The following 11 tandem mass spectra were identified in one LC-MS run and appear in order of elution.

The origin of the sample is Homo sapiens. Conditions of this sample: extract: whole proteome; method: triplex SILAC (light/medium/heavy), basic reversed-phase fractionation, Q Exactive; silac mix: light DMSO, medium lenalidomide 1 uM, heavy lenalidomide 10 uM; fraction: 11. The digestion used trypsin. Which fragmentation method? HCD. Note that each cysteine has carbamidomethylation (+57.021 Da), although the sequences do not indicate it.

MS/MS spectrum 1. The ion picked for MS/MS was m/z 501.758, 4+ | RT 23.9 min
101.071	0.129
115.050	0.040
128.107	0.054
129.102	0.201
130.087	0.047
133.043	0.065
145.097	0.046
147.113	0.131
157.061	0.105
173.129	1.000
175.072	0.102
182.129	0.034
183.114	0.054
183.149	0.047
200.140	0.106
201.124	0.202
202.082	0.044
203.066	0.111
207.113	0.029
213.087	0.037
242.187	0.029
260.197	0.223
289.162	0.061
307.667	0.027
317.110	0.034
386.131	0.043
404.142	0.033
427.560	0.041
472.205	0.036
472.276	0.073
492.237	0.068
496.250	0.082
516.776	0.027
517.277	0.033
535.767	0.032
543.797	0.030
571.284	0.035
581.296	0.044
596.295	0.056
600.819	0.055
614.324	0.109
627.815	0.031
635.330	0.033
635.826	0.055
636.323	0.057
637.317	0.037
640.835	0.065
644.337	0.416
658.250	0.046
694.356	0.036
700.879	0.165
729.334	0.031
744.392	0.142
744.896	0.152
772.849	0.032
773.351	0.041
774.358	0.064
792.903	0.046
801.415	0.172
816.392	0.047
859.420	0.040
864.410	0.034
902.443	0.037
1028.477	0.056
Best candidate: TVSDNSLSNSRGEGKPDLK
Reliability: 99%
Chemical formula: C81H138N26O33; Protein match: Formin-binding protein 1 (FNBP1, Q96RU3)
Peak assignments:
147.11	y1
260.20	y2
472.28	y4
543.80	y10^2
600.82	y11^2
644.34	y12^2
700.88	y13^2
744.39	y14^2
801.42	y15^2
902.44	y17^2
201.12	b2
129.10	y1-H2O
130.09	y1-NH3
242.19	y2-H2O
635.33	y12-H2O^2
635.83	y12-NH3^2
792.90	y15-NH3^2
183.11	b2-H2O
173.13	a2
175.07	int(SD-CO)
202.08	int(NS)
203.07	int(SD)
213.09	int(PD)
317.11	int(SDN)
404.14	int(SDNS)
636.32	y12-NH3^2+i
744.90	y14^2+i

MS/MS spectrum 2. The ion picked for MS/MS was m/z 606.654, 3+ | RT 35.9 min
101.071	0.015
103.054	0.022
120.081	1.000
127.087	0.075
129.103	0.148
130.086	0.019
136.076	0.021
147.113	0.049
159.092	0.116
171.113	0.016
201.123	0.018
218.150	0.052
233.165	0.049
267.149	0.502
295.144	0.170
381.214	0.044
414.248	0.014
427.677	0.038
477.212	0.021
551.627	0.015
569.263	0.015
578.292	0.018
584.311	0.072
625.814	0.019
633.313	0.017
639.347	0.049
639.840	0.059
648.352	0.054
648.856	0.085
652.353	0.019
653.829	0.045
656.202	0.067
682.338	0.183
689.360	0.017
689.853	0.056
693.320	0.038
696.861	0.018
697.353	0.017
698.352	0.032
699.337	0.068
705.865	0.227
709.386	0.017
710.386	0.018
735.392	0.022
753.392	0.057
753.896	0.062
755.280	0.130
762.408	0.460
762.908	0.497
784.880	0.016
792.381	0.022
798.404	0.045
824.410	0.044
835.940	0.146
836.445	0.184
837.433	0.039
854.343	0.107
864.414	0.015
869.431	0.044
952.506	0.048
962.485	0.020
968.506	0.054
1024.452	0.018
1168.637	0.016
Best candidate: FFIDQSKKDAEKYAK
Reliability: 99%
Chemical formula: C84H128N20O25; Protein match: Heat shock protein 75 kDa, mitochondrial (TRAP1, Q12931)
Peak assignments:
147.11	y1
218.15	y2
381.21	y3
709.39	y6
824.41	y7
952.51	y8
648.35	y11^2
705.87	y12^2
762.41	y13^2
835.94	y14^2
295.14	b2
129.10	y1-H2O
130.09	y1-NH3
201.12	y2-NH3
639.35	y11-H2O^2
639.84	y11-NH3^2
696.86	y12-H2O^2
697.35	y12-NH3^2
753.90	y13-NH3^2
267.15	a2
101.07	imm(Q)
120.08	imm(F)
136.08	imm(Y)
648.86	y11^2+i
762.91	y13^2+i
836.45	y14^2+i

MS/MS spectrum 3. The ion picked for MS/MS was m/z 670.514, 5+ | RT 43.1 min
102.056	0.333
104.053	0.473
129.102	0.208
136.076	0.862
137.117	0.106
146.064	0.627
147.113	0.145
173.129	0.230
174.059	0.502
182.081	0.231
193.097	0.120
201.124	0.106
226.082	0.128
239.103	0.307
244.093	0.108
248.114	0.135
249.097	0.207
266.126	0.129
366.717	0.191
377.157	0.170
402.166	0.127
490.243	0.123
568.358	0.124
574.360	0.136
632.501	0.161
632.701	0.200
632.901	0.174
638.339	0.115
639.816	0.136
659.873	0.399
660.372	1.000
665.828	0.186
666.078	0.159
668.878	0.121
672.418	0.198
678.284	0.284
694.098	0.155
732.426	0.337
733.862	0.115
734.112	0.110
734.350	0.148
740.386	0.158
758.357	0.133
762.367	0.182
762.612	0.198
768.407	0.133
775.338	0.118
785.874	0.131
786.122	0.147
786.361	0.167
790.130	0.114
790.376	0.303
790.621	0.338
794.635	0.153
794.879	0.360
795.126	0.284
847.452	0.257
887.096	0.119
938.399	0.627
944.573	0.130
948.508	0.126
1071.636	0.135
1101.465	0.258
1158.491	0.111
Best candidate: (ac)-MENCLGESRHEVEKSEISENTDASGKIEK
Reliability: 90%
Chemical formula: C135H222N40O55S2; Protein match: LIM domain and actin-binding protein 1 (LIMA1, Q9UHB6)
Peak assignments:
147.11	y1
574.36	y5
732.43	y7
366.72	y7^2
847.45	y8
948.51	y9
639.82	y12^2
887.10	y24^3
174.06	b1
129.10	y1-H2O
146.06	a1
402.17	int(NTDA)
102.06	imm(E)
104.05	imm(M)

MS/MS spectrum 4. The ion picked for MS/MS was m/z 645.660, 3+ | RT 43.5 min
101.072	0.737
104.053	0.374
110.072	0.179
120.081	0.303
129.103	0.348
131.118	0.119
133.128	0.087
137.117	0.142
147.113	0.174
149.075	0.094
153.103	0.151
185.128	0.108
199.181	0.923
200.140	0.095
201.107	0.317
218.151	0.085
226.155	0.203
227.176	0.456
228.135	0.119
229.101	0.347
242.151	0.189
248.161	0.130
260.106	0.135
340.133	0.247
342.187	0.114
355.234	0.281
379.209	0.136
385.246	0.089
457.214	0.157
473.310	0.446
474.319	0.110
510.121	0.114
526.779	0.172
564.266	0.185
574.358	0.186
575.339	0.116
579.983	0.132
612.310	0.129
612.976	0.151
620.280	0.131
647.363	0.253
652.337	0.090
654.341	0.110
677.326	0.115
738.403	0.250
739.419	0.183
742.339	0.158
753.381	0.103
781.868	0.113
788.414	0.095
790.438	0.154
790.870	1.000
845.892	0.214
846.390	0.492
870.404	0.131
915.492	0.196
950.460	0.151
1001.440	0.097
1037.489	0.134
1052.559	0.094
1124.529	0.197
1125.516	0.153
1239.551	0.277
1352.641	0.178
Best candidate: ILQPMLDSSCSETPKTK
Reliability: 99%
Chemical formula: C81H139N21O29S2; Protein match: Homeobox protein PKNOX1 (PKNOX1, P55347)
Peak assignments:
147.11	y1
248.16	y2
473.31	y4
574.36	y5
790.44	y7
950.46	y8
1037.49	y9
1124.53	y10
1239.55	y11
620.28	y11^2
1352.64	y12
742.34	y13^2
790.87	y14^2
227.18	b2
355.23	b3
129.10	y1-H2O
781.87	y14-H2O^2
845.89	y15-H2O^2
846.39	y15-NH3^2
199.18	a2
201.11	int(PM-CO)
226.16	int(PK)
229.10	int(PM)
242.15	int(LQ)
342.19	int(PML)
457.21	int(PMLD)
101.07	imm(Q)
104.05	imm(M)

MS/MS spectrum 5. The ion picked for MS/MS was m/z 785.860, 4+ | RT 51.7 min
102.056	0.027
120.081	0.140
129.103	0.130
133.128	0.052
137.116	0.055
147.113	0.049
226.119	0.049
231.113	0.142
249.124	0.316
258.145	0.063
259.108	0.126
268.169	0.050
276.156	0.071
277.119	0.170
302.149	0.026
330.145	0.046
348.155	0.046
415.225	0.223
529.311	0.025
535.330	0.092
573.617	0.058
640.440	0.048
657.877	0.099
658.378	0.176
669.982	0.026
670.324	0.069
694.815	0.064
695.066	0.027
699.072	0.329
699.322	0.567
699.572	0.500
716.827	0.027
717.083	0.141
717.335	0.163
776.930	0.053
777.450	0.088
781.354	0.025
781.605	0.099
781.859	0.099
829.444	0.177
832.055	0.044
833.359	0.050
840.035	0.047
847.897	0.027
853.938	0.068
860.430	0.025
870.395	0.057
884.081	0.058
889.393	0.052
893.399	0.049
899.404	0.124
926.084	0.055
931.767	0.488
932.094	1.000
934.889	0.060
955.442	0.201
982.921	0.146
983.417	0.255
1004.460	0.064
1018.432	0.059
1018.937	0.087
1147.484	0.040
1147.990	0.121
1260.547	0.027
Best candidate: EFAPSDEELDSYRRGEEWDPQKAEEK
Reliability: 90%
Chemical formula: C135H198N36O51; Protein match: Sperm-associated antigen 7 (SPAG7, O75391)
Peak assignments:
147.11	y1
276.16	y2
829.44	y7
415.23	y7^2
694.82	y11^2
669.98	y16^3
832.06	y20^3
870.40	y21^3
899.40	y22^3
931.77	y23^3
699.07	y23^4
955.44	y24^3
716.83	y24^4
277.12	b2
348.16	b3
1018.43	b9
129.10	y1-H2O
258.15	y2-H2O
259.11	b2-H2O
330.15	b3-H2O
1147.48	b19-H2O^2
1147.99	b19-NH3^2
1260.55	b21-NH3^2
102.06	a1
249.12	a2
781.35	precursor-H2O^4
781.61	precursor-NH3^4
120.08	imm(F)
699.32	y23^4+i
699.57	y23^4+2i
781.86	precursor-NH3^4+i
932.09	y23^3+i

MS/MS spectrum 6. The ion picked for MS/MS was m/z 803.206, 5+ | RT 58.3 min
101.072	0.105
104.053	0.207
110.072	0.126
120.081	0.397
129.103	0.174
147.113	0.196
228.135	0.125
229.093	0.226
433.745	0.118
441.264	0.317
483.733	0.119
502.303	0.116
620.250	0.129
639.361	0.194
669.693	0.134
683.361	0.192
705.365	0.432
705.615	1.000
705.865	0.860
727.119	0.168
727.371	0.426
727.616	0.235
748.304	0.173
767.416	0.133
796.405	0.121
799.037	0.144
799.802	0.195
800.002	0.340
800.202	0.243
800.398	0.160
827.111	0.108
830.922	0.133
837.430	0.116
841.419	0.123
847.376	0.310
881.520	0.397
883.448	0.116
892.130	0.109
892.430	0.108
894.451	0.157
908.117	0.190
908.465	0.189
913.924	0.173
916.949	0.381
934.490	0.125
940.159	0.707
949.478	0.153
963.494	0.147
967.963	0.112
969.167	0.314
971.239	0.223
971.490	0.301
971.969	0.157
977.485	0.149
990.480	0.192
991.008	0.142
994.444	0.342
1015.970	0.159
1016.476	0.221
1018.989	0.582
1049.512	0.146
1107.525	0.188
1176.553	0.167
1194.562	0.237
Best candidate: MSTYHQVFLSPNEDVKEKREDLPSLSDVQHNIQK
Reliability: 90%
Chemical formula: C174H275N49O58S; Protein match: WD repeat- and FYVE domain-containing protein 4 (WDFY4, Q6ZS81)
Peak assignments:
147.11	y1
502.30	y4
639.36	y5
767.42	y6
433.75	y7^2
683.36	y12^2
669.69	y17^3
940.16	y24^3
969.17	y25^3
620.25	b5
748.30	b6
847.38	b7
994.44	b8
1107.53	b9
1194.56	b10
1049.51	b27^3
129.10	y1-H2O
963.49	y8-H2O
1176.55	b10-H2O
799.80	precursor-NH3^5
101.07	imm(Q)
104.05	imm(M)
110.07	imm(H)
120.08	imm(F)
800.00	precursor-NH3^5+i
800.20	precursor-NH3^5+2i
800.40	precursor-NH3^5+3i

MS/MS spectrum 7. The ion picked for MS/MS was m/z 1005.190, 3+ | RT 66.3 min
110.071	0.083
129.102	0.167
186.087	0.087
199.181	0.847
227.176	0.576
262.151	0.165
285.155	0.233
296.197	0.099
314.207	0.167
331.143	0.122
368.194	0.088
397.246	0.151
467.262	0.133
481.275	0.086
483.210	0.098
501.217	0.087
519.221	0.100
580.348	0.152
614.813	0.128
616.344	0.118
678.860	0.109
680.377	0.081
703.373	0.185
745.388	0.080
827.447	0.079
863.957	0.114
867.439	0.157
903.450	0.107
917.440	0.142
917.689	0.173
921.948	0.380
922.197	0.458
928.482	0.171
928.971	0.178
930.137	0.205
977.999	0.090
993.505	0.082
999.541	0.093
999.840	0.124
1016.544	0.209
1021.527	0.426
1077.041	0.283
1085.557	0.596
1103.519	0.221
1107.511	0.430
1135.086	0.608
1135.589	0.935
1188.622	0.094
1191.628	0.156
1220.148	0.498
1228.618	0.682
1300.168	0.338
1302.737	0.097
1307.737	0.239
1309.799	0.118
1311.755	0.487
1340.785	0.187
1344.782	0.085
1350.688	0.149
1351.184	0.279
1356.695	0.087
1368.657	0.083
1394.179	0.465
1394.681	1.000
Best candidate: LLSTCGLVQSVELQEKPDLAESPKESR
Reliability: 99%
Chemical formula: C128H217N35O46S; Protein match: Ribosomal RNA-processing protein 7 homolog A (RRP7A, Q9Y3A4)
Peak assignments:
262.15	y2
616.34	y5
703.37	y6
903.45	y8
1016.54	y9
1228.62	y11
614.81	y11^2
1356.70	y12
678.86	y12^2
863.96	y15^2
928.48	y16^2
978.00	y17^2
1021.53	y18^2
1085.56	y19^2
1135.09	y20^2
1191.63	y21^2
1220.15	y22^2
1300.17	y23^2
1350.69	y24^2
1394.18	y25^2
227.18	b2
314.21	b3
745.39	b7
1077.04	y19-NH3^2
296.20	b3-H2O
397.25	b4-H2O
199.18	a2
331.14	int(CGL)
1135.59	y20^2+i
1351.18	y24^2+i
1394.68	y25^2+i

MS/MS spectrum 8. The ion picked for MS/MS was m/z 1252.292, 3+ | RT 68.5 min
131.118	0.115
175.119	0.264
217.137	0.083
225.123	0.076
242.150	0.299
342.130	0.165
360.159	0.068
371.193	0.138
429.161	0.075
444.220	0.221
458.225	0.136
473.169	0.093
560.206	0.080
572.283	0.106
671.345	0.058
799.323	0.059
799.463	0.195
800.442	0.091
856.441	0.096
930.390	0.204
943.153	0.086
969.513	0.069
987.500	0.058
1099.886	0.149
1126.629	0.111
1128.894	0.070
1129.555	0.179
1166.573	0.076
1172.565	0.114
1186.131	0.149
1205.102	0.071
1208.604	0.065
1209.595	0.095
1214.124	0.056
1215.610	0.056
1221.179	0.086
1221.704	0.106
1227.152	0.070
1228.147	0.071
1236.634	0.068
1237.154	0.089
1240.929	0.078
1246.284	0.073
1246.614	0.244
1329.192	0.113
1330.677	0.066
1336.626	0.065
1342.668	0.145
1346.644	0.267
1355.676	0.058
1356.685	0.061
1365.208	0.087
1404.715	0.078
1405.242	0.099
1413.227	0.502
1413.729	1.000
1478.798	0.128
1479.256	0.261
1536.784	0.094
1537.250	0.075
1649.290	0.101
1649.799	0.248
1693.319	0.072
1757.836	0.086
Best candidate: LQESPEDMPAGQTPHTVILFAHNDLVDKVQPGDR
Reliability: 90%
Chemical formula: C163H256N46O54S; Protein match: DNA replication licensing factor MCM4 (MCM4, P33991)
Peak assignments:
175.12	y1
444.22	y4
572.28	y5
671.35	y6
1126.63	y10
1355.68	y12
1186.13	y21^2
1329.19	y24^2
1413.23	y26^2
1128.89	y31^3
242.15	b2
371.19	b3
458.23	b4
930.39	b8
1228.15	y22-NH3^2
1404.72	y26-NH3^2
225.12	b2-NH3
1246.28	precursor-H2O^3
1246.61	precursor-NH3^3
342.13	int(PED)
429.16	int(SPED)
473.17	int(PEDM)
1356.69	y12+i
1413.73	y26^2+i

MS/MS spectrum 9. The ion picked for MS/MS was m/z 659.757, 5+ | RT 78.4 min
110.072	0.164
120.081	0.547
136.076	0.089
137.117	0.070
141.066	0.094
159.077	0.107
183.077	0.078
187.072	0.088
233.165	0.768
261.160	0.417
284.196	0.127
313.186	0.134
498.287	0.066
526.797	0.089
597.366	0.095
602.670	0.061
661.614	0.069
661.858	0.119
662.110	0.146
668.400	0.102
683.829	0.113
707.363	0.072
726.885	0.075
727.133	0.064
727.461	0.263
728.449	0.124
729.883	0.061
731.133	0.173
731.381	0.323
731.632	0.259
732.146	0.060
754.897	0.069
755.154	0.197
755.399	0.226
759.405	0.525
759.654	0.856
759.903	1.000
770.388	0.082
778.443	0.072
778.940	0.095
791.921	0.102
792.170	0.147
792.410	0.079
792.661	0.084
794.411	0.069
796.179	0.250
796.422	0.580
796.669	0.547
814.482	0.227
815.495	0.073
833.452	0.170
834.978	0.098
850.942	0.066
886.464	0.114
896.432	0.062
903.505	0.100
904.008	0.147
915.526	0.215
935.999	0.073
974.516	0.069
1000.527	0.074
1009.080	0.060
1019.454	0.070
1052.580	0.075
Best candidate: IFIYDGRGDNQPLHIFDKLHTSPLTQIR
Reliability: 90%
Chemical formula: C150H232N42O42; Protein match: Peptidylprolyl isomerase domain and WD repeat-containing protein 1 (PPWD1, Q96BP3)
Peak assignments:
727.46	y6
814.48	y7
915.53	y8
1052.58	y9
526.80	y9^2
778.44	y13^2
834.98	y14^2
903.51	y15^2
602.67	y15^3
974.52	y25^3
261.16	b2
233.17	a2
110.07	imm(H)
120.08	imm(F)
136.08	imm(Y)
778.94	y13^2+i
904.01	y15^2+i

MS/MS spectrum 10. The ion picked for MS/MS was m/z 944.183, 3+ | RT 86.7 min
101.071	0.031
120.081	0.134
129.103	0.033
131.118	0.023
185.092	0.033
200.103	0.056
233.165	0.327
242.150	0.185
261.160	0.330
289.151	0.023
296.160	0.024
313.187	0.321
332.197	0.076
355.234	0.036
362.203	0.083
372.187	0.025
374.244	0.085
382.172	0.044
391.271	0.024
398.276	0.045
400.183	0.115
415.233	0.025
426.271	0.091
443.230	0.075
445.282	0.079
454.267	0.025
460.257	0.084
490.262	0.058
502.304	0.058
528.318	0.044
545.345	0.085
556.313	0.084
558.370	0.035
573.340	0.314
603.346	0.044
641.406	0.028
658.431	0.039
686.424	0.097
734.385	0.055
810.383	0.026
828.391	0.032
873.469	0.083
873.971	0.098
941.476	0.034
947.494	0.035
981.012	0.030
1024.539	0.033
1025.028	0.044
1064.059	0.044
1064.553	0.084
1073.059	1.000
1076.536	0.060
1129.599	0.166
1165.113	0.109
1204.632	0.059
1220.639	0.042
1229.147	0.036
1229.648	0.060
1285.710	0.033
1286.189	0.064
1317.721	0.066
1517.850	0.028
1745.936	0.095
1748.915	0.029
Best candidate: FILQAIPSSQPMTVLKENVMLQSQK
Reliability: 99%
Chemical formula: C126H212N32O37S2; Protein match: ETS-related transcription factor Elf-1 (ELF1, P32519)
Peak assignments:
362.20	y3
490.26	y4
603.35	y5
734.39	y6
947.49	y8
1076.54	y9
1204.63	y10
1317.72	y11
1517.85	y13
1745.94	y15
873.47	y15^2
981.01	y17^2
1024.54	y18^2
1073.06	y19^2
1129.60	y20^2
1165.11	y21^2
1229.15	y22^2
261.16	b2
374.24	b3
502.30	b4
573.34	b5
686.42	b6
129.10	y1-H2O
1064.06	y19-H2O^2
1064.55	y19-NH3^2
1220.64	y22-NH3^2
556.31	b5-NH3
233.17	a2
545.35	a5
658.43	a6
185.09	int(PS)
200.10	int(QA)
242.15	int(LQ)
313.19	int(LQA)
355.23	int(ILQ)
372.19	int(KEN)
400.18	int(PSSQ)
426.27	int(ILQA)
101.07	imm(Q)
120.08	imm(F)
873.97	y15^2+i
1229.65	y22^2+i

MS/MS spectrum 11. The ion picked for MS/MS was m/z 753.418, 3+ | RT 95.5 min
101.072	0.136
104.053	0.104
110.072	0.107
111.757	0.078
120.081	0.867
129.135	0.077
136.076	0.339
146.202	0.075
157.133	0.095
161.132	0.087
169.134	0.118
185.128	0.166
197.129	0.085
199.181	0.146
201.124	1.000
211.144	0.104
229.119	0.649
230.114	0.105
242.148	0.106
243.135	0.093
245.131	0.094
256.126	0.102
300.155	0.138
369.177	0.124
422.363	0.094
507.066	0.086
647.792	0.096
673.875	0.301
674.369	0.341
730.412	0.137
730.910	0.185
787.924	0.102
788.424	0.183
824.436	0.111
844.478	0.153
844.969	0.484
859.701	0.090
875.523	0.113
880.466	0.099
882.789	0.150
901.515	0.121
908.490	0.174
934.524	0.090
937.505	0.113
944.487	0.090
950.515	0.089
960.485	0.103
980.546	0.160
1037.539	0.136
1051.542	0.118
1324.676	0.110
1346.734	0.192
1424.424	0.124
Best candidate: DLASAILDLPVLEHLFAQHR
Reliability: 90%
Chemical formula: C103H164N28O29; Protein match: Tyrosine-protein kinase JAK3 (JAK3, P52333)
Peak assignments:
908.49	y7
1037.54	y8
1346.73	y11
673.88	y11^2
730.41	y12^2
787.92	y13^2
844.48	y14^2
229.12	b2
300.16	b3
369.18	b4-H2O
201.12	a2
157.13	int(LA-CO)
169.13	int(PV-CO)
185.13	int(LA)
197.13	int(PV)
211.14	int(LP)
230.11	int(ASA)
243.14	int(LE)
101.07	imm(Q)
110.07	imm(H)
120.08	imm(F)
730.91	y12^2+i
788.42	y13^2+i